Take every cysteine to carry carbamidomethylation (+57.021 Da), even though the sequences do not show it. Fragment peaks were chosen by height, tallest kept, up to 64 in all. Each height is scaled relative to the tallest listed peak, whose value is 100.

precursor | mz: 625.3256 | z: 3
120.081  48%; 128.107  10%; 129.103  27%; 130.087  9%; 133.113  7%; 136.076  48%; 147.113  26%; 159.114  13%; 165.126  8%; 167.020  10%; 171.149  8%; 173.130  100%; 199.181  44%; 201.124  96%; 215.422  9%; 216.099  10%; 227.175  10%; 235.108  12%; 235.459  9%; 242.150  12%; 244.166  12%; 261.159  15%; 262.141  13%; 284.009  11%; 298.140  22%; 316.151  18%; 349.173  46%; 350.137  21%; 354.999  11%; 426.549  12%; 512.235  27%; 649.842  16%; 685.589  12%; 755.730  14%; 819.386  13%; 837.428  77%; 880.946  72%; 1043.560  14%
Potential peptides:
1) ISDFLQQTTSKIYSDK	0.99
Modified residues: none; Precursor error: +4.3 ppm; Protein: TBC1 domain family member 9 (TBC1D9, Q6ZT07); Position in protein: 395-410; Precursor neutral mass: 1872.955 Da
Fragment annotation: 173.130 = a2, 201.124 = b2, 837.428 = y14++, 880.946 = y15++, 136.076 = imm(Y), 120.081 = imm(F), 349.173 = y3, 129.103 = y1-H2O, 512.235 = y4, 147.113 = y1, 298.140 = b3-H2O, 350.137 = SDF internal, 316.151 = b3, 649.842 = y11++, 261.159 = FL internal, 262.141 = y2, 242.150 = LQ internal, 130.087 = y1-NH3

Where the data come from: Species sampled: Homo sapiens. Digest: trypsin. Fragmentation: HCD.